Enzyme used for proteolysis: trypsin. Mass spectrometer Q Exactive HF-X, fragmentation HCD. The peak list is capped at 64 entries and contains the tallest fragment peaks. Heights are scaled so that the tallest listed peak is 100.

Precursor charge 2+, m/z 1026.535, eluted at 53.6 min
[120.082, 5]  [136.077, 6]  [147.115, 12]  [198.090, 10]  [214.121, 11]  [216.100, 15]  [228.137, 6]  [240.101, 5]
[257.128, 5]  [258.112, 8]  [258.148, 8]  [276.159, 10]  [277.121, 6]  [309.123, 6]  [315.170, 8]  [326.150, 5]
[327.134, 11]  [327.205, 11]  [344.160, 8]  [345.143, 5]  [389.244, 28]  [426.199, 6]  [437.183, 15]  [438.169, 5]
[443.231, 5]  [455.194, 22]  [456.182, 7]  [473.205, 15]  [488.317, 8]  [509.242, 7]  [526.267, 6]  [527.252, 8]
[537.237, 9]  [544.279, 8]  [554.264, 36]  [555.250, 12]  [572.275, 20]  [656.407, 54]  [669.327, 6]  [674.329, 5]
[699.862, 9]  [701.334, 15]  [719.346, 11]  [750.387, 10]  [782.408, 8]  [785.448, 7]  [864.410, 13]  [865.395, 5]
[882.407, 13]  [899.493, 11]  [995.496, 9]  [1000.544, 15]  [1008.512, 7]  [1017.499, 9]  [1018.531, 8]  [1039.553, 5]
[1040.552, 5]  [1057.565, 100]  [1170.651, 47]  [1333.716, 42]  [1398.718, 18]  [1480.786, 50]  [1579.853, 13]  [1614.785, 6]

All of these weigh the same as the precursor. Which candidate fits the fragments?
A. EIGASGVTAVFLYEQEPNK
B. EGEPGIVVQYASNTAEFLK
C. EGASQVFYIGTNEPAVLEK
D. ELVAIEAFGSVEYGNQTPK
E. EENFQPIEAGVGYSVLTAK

Option C: EGASQVFYIGTNEPAVLEK.

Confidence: secure
Peak annotations: 1057.565 = y_10; 656.407 = y_6; 1480.786 = y_13; 1170.651 = y_11; 1333.716 = y_12; 554.264 = b_6-H2O; 389.244 = y_3; 455.194 = b_5-H2O; 572.275 = b_6; 216.100 = int SQ; 473.205 = b_5; 701.334 = b_7-H2O; 1000.544 = y_9; 882.407 = b_8; 1579.853 = y_14; 147.115 = y_1; 555.250 = b_6-NH3; 327.134 = b_4-H2O; 719.346 = b_7; 899.493 = y_8; 198.090 = int SQ-H2O; 276.159 = y_2; 995.496 = b_9; 488.317 = y_4; 344.160 = int GASQ; 544.279 = a_6; 258.112 = b_3; 258.148 = y_2-H2O; 315.170 = int SQV; 785.448 = y_7; 456.182 = b_5-NH3; 136.077 = Y immonium; 228.137 = int QV; 1040.552 = y_10-H2O iso1; 240.101 = b_3-H2O; 345.143 = b_4; 1039.553 = y_10-H2O; 120.082 = F immonium